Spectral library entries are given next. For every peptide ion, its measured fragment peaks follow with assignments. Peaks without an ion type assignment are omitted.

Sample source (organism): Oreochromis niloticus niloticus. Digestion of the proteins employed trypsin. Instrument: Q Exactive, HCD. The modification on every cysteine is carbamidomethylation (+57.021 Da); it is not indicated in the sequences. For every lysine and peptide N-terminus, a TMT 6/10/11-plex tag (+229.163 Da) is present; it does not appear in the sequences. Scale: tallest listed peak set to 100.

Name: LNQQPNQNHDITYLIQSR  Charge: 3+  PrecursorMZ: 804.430
101.072(22) [imm. Q]
110.072(100) [imm. H]
136.076(16) [imm. Y]
175.119(29) [y1]
212.104(18) [PN internal]
230.171(80) [whole tag]
252.110(5) [NH internal]
253.094(19) [HD internal]
262.152(5) [y2]
315.260(16) [a1]
340.163(11) [QPN internal]
343.256(23) [b1]
373.185(11) [y3-17]
390.211(17) [y3]
457.297(21) [b2]
503.295(12) [y4]
585.357(36) [b3]
623.333(17) [y10^2]
685.419(12) [a4]
701.340(21) [b10-17^2]
709.852(32) [b10^2]
710.354(35) [b10^2 isotope]
713.416(77) [b4]
779.442(21) [y6]
798.753(27) [parent-17^3]
880.491(43) [y7]
924.510(13) [b6]
993.575(40) [y8]
1052.571(12) [b7]
1108.602(46) [y9]
1166.610(15) [b8]
1245.660(14) [y10]
1359.707(10) [y11]
Match confidence: 99%

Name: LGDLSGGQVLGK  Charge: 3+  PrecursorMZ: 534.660
101.072(11) [imm. Q]
115.051(16) [GG internal]
145.061(5) [SG internal]
186.088(14) [GQ internal]
202.082(4) [SGG internal]
230.171(39) [whole tag]
243.109(7) [GGQ internal]
315.260(3) [a1]
343.255(9) [b1]
376.277(46) [y1]
433.298(100) [y2]
515.304(35) [b3]
546.383(63) [y3]
628.388(18) [b4]
645.451(13) [y4]
697.411(3) [b5-18]
715.421(22) [b5]
772.443(12) [b6]
829.463(14) [b7]
929.528(9) [a8]
957.522(33) [b8]
1056.591(4) [b9]
Match confidence: 99%